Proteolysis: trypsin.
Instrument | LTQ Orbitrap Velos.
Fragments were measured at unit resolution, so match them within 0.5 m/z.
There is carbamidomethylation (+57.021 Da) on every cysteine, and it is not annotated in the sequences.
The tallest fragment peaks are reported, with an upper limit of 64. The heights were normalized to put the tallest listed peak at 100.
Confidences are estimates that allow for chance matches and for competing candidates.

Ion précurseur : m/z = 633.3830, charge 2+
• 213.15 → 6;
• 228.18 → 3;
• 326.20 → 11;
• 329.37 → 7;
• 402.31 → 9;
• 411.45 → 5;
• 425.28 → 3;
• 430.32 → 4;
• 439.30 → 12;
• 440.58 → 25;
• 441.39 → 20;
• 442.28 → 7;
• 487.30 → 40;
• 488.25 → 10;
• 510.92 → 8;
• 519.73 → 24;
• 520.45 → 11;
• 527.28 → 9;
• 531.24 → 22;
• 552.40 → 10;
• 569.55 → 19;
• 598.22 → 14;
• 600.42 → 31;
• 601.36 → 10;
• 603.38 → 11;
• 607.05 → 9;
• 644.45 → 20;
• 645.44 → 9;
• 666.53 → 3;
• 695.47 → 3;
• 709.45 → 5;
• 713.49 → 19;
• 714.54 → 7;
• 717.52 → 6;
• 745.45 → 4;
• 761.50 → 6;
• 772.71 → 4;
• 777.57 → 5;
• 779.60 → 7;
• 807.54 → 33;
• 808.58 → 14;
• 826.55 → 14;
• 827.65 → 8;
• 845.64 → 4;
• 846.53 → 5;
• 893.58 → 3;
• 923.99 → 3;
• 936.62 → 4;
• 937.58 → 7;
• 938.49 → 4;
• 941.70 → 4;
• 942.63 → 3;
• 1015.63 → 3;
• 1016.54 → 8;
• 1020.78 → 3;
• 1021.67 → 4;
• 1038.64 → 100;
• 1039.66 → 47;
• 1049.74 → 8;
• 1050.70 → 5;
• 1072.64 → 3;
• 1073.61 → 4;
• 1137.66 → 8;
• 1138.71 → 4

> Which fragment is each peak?
329.37 y3; 430.32 y4; 487.30 y5; 600.42 y6; 713.49 y7; 826.55 y8; 941.70 y9; 1038.64 y10; 1137.66 y11; 569.55 y11^2; 228.18 b2; 666.53 b6; 779.60 b7; 937.58 b9; 695.47 y7-H2O; 1021.67 y10-NH3; 510.92 y10-H2O^2; 761.50 b7-H2O; 1073.61 b11-H2O; 488.25 y5 isotope; 601.36 y6 isotope; 714.54 y7 isotope; 827.65 y8 isotope; 938.49 b9 isotope; 942.63 y9 isotope; 1039.66 y10 isotope; 1138.71 y11 isotope

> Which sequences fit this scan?
KVPDILIGTPGR [99%]